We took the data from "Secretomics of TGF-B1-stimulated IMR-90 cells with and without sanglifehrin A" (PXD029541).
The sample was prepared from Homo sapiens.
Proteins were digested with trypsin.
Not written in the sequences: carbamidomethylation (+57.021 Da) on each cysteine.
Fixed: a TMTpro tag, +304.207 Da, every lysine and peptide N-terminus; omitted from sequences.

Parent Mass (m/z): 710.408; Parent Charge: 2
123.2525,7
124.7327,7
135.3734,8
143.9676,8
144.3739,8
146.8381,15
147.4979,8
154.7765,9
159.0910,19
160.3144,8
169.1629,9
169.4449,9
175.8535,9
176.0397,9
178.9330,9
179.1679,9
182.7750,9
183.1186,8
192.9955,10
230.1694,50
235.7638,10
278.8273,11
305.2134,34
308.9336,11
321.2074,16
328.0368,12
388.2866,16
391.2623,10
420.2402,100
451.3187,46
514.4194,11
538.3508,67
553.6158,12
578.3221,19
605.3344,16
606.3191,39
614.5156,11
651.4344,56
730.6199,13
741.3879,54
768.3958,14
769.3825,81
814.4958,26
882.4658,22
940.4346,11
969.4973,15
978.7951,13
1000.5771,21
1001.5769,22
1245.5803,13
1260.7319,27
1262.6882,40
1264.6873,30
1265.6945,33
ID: N[+0.9840]MFAISK
Estimated confidence: highly likely
PTMs: deamidation on N1 | Calculated mass: 1418.8089 Da | Matched intensity: 45% | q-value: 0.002 | Protein match: Ewing's tumor-associated antigen 1 (ETAA1, Q9NY74) | Position in protein: 678-684 | Organism: Homo sapiens | Precursor neutral mass: 1418.801 Da | Order not shown by the fragments: M2-A4
Labelled peaks: 305.21 intact tag; 420.24 b1; 451.32 y1; 538.35 y2; 651.43 y3; 741.39 a4; 769.38 b4; 882.47 b5; 969.50 b6; 1000.58 y6; 1001.58 y6 M+1